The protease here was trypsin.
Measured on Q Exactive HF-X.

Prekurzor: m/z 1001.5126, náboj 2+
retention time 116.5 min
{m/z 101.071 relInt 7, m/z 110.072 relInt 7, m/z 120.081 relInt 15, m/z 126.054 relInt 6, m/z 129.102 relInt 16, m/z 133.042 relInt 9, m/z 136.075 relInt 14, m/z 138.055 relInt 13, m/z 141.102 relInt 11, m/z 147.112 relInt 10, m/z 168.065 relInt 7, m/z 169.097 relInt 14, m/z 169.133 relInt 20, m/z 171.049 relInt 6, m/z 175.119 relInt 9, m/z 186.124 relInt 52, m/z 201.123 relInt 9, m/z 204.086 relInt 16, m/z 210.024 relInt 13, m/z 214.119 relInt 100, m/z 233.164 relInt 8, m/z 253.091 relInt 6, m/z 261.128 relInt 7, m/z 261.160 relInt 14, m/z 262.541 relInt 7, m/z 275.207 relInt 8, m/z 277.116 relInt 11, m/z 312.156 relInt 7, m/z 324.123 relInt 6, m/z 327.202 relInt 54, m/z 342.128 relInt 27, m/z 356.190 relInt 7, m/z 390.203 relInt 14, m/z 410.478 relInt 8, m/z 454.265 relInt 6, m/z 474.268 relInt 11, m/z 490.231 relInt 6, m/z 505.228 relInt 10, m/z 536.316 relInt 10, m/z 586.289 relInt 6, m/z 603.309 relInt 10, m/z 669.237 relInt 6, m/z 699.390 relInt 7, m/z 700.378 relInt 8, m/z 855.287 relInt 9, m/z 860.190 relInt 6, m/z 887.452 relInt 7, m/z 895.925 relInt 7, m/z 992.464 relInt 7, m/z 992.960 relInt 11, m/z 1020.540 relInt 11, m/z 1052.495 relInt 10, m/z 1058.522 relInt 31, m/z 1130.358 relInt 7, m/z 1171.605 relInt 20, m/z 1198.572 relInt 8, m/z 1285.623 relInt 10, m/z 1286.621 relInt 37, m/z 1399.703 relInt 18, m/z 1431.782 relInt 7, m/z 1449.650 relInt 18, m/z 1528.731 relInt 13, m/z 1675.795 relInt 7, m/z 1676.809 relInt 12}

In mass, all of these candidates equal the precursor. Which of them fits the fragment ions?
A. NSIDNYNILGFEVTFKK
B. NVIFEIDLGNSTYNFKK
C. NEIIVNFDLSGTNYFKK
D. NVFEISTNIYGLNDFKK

Candidate B, NVIFEIDLGNSTYNFKK. Ion types: b and y; matched: 2 for A, 13 for B, 3 for C and 7 for D.

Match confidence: 99%
Peak annotations:
- y(1) +K, 147.11
- y(2) +K, 275.21
- y(4) +NF, 536.32
- y(5) +Y, 699.39
- y(7) +ST, 887.45
- y(9) +GN, 1058.52
- y(10) +L, 1171.61
- y(11) +D, 1286.62
- y(12) +I, 1399.70
- b(2) +NV, 214.12
- b(3) +I, 327.20
- b(4) +F, 474.27
- b(5) +E, 603.31
- y(1)-H2O, 129.10
- b(5)-NH3, 586.29
- b(12)-H2O, 1285.62
- a(2), 186.12
- int IF-CO, 233.16
- int IF, 261.16
- int FE, 277.12
- int IFE, 390.20
- int FEID, 505.23
- immonium F, 120.08
- immonium Y, 136.08